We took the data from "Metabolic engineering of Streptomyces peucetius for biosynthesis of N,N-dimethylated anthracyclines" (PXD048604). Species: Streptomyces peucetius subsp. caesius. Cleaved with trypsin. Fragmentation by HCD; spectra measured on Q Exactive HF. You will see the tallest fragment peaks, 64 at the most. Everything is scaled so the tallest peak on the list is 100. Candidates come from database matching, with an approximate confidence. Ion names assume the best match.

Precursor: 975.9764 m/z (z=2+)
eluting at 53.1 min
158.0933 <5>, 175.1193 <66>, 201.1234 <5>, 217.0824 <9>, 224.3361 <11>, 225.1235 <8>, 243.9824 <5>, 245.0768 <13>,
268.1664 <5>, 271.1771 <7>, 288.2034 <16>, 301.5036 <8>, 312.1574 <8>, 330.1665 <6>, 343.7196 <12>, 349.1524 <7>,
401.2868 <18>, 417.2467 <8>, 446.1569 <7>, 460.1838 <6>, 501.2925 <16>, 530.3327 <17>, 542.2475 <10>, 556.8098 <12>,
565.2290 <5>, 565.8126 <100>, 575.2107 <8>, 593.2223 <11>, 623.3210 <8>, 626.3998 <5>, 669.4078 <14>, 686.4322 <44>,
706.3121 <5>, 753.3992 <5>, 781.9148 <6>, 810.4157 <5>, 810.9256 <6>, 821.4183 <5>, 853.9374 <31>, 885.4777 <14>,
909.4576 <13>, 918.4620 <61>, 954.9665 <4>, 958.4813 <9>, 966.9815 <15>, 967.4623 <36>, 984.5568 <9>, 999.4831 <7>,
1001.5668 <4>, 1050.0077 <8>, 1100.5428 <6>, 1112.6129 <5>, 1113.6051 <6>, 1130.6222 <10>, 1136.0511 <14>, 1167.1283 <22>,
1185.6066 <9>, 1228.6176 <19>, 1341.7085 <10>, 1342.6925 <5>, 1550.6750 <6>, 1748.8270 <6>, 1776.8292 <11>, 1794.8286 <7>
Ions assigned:
175.1193: y1
288.2034: y2
401.2868: y3
530.3327: y4
686.4322: y5
1001.5668: y8
501.2925: y8(2+)
1130.6222: y9
565.8126: y9(2+)
623.3210: y10(2+)
753.3992: y12(2+)
781.9148: y13(2+)
810.4157: y14(2+)
853.9374: y15(2+)
918.4620: y16(2+)
245.0768: b2
446.1569: b5
593.2223: b6
706.3121: b7
1550.6750: b14
1776.8292: b16
158.0933: y1-NH3
271.1771: y2-NH3
669.4078: y5-NH3
885.4777: y7-NH3
984.5568: y8-NH3
1112.6129: y9-H2O
1113.6051: y9-NH3
556.8098: y9-H2O(2+)
1228.6176: y10-NH3
1341.7085: y11-NH3
909.4576: y16-H2O(2+)
575.2107: b6-H2O
217.0824: a2
565.2290: a6
1748.8270: a16
966.9815: precursor-H2O(2+)
967.4623: precursor-NH3(2+)
201.1234: internal VT
312.1574: internal EVT-H2O
330.1665: internal EVT
349.1524: internal SGGF
Peptide: DESGGFIDEVTDREILR
Confidence: firm
Molecular formula: C82H131N23O32
Precursor error: +2.7 ppm
Matched intensity: 79%
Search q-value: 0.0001
Residues the ladder does not order: V10-D12